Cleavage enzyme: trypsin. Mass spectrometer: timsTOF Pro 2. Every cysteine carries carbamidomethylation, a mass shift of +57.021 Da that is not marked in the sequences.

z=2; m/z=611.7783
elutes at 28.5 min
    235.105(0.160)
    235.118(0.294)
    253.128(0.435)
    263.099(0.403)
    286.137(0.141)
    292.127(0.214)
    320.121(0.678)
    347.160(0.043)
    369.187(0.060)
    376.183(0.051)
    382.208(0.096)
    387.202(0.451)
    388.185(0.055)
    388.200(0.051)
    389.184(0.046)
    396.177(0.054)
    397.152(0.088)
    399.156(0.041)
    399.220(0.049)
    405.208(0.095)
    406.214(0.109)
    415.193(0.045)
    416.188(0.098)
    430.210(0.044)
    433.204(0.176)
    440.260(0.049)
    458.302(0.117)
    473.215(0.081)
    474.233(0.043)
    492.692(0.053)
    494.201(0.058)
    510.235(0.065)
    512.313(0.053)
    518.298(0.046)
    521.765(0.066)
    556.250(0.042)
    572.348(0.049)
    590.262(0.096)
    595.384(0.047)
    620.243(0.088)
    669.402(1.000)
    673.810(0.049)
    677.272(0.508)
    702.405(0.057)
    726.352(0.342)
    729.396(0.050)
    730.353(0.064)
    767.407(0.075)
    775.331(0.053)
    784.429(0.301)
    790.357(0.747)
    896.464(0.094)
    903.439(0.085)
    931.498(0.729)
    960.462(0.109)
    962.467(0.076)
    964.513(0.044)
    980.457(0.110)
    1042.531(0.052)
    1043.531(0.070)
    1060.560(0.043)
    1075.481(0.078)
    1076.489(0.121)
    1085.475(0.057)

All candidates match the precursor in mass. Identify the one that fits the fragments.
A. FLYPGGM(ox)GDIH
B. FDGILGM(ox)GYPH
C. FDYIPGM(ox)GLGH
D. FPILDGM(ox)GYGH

B, which is FDGILGM(ox)GYPH. Compare the matched b and y ions: 1 for A, 12 for B, 3 for C and 1 for D.

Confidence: 99%
Ion assignments: 235.11 [a2]; 235.12 [y2-H2O]; 253.13 [y2]; 263.10 [b2]; 286.14 [int. DGI]; 292.13 [a3]; 320.12 [b3]; 399.22 [int. DGIL]; 405.21 [a4]; 415.19 [b4-H2O]; 416.19 [y3]; 433.20 [b4]; 473.22 [y4]; 556.25 [y5-CH4SO]; 620.24 [y5]; 677.27 [y6]; 726.35 [y7-CH4SO]; 790.36 [y7]; 903.44 [y8]; 960.46 [y9]; 1075.48 [y10]